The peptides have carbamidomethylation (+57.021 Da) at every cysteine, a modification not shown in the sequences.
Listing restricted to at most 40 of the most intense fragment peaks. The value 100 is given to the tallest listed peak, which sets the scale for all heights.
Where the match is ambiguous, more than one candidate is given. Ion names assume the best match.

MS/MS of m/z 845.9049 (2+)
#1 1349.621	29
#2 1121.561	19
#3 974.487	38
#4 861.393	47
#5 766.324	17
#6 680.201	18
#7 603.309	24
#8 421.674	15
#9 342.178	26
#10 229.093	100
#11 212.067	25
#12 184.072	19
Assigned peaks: 603.31 (y_5) | 861.39 (y_7) | 974.49 (y_8) | 1349.62 (y_11) | 229.09 (b_2) | 342.18 (b_3) | 212.07 (b_2-NH3)
ID: NNINNFIEENNIDK (high)
PTMs: none
Elemental formula: C71H111N21O27
Error: -0.3 ppm
Cleavages seen: 5 of 13
Order taken from the database: N4-F6, N10-K14

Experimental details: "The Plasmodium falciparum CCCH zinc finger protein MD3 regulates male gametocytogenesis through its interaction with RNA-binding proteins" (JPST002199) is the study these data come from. Conditions of this sample: organism: Plasmodium falciparum. Digest: trypsin. Tandem mass spectra were obtained by HCD.